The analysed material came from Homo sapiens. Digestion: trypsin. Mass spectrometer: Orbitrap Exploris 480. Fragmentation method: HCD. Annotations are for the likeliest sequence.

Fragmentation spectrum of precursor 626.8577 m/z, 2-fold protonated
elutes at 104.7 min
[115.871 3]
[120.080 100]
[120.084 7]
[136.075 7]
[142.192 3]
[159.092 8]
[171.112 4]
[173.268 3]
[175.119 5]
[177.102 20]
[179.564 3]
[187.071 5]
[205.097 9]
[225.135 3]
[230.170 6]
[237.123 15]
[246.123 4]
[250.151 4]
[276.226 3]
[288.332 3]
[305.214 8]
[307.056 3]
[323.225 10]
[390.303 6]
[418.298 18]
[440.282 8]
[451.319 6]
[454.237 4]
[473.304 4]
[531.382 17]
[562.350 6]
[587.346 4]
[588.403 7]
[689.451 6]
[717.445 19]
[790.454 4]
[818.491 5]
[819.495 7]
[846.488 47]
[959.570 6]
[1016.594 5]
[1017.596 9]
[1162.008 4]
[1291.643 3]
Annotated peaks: 237.123 [y2 +FA], 418.298 [b1 +[TMTpro]-I], 531.382 [b2 +L], 588.403 [b3 +G], 717.445 [b4 +E], 846.488 [b5 +E], 959.570 [b6 +L], 1016.594 [b7 +G], 390.303 [a1], 689.451 [a4], 818.491 [a5], 171.112 [internal-LG], 177.102 [internal-GF-CO], 187.071 [internal-GE], 205.097 [internal-GF], 120.080 [Imm-F], 305.214 [tag ion]
Proposed sequence: [TMTpro]-ILGEELGFA (prob. 99%)
Theoretical neutral mass: 1251.7035 Da
Precursor mass error: -2.2 ppm
Cleavages seen: 7 of 8
From protein: Apolipoprotein B-100 (APOB, P04114)
Residues: 779-787
Cleavage: one end was not made by the enzyme